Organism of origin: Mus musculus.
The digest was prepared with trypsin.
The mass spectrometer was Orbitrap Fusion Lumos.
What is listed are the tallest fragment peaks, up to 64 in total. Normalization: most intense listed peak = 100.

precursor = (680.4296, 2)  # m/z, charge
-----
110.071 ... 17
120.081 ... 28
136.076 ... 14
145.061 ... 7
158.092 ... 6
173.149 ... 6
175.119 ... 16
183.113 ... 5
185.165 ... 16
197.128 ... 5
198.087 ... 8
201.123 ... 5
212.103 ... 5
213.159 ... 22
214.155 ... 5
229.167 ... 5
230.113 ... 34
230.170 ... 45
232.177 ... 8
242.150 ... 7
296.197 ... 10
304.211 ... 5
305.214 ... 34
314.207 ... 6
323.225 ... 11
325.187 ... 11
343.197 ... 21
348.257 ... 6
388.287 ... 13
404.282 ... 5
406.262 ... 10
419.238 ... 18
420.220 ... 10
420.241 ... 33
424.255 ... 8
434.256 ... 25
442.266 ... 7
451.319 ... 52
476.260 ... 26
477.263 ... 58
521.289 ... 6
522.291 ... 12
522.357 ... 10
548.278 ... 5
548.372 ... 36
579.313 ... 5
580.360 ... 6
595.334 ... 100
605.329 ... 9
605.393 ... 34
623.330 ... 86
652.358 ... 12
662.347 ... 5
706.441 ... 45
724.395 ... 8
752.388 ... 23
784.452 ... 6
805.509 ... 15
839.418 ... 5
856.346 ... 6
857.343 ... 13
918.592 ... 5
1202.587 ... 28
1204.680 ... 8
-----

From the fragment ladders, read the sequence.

The neutral mass calculated from the precursor m/z 680.4296 and charge 2+ is 1358.845 Da.

The y ladder begins at 19.018 (water plus a proton) and is read from the C-terminus:
y1 451.319: +432.301 = K(+304.21)
y2 548.372: +97.053 = P
y3 605.393: +57.021 = G
y4 706.441: +101.048 = T
y5 805.509: +99.068 = V
y6 918.592: +113.083 = L/I
Spacing between the final y ion and MH+: 441.26 = an unresolved gap

Start at 1.007 (a proton) and follow the b series from the N-terminus:
b2 213.159: +212.152 = possibly L/I + V
b3 314.207: +101.048 = T
b4 442.266: +128.059 = Q

Combined: <gap 212.152>TQLVTGPK(+304.21). These steps give only the mass of each gap. Each L may be isoleucine.

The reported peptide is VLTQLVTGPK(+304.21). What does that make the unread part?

The gap of 212.152 is VL, calculated 212.152.
Peptide mass: 1358.846 Da (calculated).

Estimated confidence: 99%
Peak assignments: 185.165 = a2 | 213.159 = b2 | 296.197 = b3-H2O | 305.214 = cleaved tag | 314.207 = b3 | 325.187 = internal-LTQ-H2O | 343.197 = internal-LTQ | 424.255 = b4-H2O | 442.266 = b4 | 451.319 = y1 | 548.372 = y2 | 605.393 = y3 | 706.441 = y4 | 805.509 = y5 | 918.592 = y6